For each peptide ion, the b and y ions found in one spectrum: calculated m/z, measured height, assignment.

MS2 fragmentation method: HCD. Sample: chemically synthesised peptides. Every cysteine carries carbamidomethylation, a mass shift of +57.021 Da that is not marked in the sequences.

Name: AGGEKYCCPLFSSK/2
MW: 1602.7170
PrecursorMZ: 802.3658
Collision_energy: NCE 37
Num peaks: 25
129.066 18 b2
147.113 49 y1
186.087 45 b3
234.145 73 y2
315.130 28 b4
321.177 100 y3
383.663 4 b7²⁺
443.225 12 b5
463.678 11 b8²⁺
468.245 71 y4
512.205 5 b9²⁺
581.329 7 y5
606.288 32 b6
645.305 4 y10²⁺
678.382 64 y6
738.336 5 y12²⁺
766.319 22 b7
766.847 2 y13²⁺
838.413 19 y7
926.349 46 b8
998.443 22 y8
1136.486 10 b10
1161.507 23 y9
1283.555 2 b11
1289.602 5 y10

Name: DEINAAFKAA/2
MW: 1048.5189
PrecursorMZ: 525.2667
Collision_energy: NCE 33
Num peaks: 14
161.092 9 y2
245.077 100 b2
254.150 1 y5²⁺
289.187 29 y3
358.161 8 b3
403.232 2 y8²⁺
436.255 18 y4
472.204 3 b4
507.293 16 y5
543.241 7 b5
578.330 16 y6
614.278 3 b6
692.373 26 y7
805.457 8 y8

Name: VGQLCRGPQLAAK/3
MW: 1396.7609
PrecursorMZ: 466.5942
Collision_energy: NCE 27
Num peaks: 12
147.113 4 y1
157.097 6 b2
218.150 4 y2
285.156 4 b3
289.187 3 y3
402.271 2 y4
420.756 2 y8²⁺
500.771 14 y9²⁺
557.313 27 y10²⁺
621.343 22 y11²⁺
649.854 100 y12²⁺
684.404 1 y7

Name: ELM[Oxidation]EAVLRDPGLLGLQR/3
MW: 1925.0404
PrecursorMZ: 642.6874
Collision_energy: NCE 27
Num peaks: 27
175.119 7 y1
243.134 9 b2
293.687 6 y5²⁺
303.178 3 y2
390.169 8 b3
416.262 6 y3
427.266 10 y8²⁺
473.283 60 y4
562.830 32 y10²⁺
586.367 43 y5
590.249 4 b5
614.306 4 b11²⁺
619.372 85 y11²⁺
668.907 96 y12²⁺
670.848 4 b12²⁺
689.317 2 b6
699.451 6 y6
704.425 82 y13²⁺
756.473 10 y7
768.946 100 y14²⁺
802.401 1 b7
842.464 52 y15²⁺
853.525 20 y8
968.552 4 y9
1073.530 2 b9
1227.604 2 b11
1340.688 1 b12

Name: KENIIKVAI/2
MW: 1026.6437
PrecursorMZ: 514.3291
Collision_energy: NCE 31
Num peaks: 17
132.102 41 y1
203.139 100 y2
258.145 15 b2
302.207 10 y3
372.188 6 b3
413.263 41 b7²⁺
430.302 46 y4
448.782 41 b8²⁺
485.272 29 b4
543.386 26 y5
598.356 72 b5
656.471 6 y6
726.451 47 b6
770.513 24 y7
825.519 46 b7
896.556 9 b8
899.556 24 y8

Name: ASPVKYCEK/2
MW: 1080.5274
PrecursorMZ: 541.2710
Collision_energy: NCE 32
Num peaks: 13
147.113 8 y1
159.076 9 b2
276.155 2 y2
355.198 1 b4
364.176 2 y5²⁺
413.710 2 y6²⁺
436.186 4 y3
462.236 100 y7²⁺
505.752 19 y8²⁺
599.249 15 y4
727.344 27 y5
826.413 11 y6
923.466 19 y7

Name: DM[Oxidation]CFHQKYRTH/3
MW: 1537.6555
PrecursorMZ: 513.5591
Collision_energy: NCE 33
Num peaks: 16
156.077 63 y1
257.124 4 y2
263.070 14 b2
352.696 4 y5²⁺
413.226 7 y3
416.725 9 y6²⁺
423.100 5 b3
482.194 3 b7²⁺
485.254 41 y7²⁺
558.789 33 y8²⁺
576.289 25 y4
638.804 100 y9²⁺
704.384 15 y5
712.322 11 y10²⁺
832.442 10 y6
969.501 3 y7

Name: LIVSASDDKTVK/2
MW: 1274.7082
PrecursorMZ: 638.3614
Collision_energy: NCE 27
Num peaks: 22
147.113 10 y1
227.175 100 b2
246.181 3 y2
326.244 17 b3
347.229 3 y3
413.276 5 b4
432.227 5 y8²⁺
475.324 7 y4
475.743 22 y9²⁺
484.313 2 b5
525.277 100 y10²⁺
581.819 18 y11²⁺
590.351 5 y5
705.378 6 y6
792.410 26 y7
801.399 1 b8
863.447 23 y8
950.479 78 y9
1030.542 3 b10
1049.547 88 y10
1129.610 4 b11
1162.631 2 y11

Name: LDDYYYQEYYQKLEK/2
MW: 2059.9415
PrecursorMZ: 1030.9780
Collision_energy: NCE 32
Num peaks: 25
147.113 13 y1
229.118 18 b2
276.155 13 y2
344.145 100 b3
389.239 20 y3
507.209 23 b4
517.334 26 y4
614.814 1 y9²⁺
645.393 16 y5
670.272 11 b5
777.877 5 y11²⁺
808.456 23 y6
833.335 3 b6
859.409 4 y12²⁺
916.923 4 y13²⁺
961.394 1 b7
971.520 29 y7
974.436 2 y14²⁺
1090.436 4 b8
1100.562 27 y8
1228.621 28 y9
1253.500 2 b9
1391.684 43 y10
1554.747 18 y11
1785.801 1 b13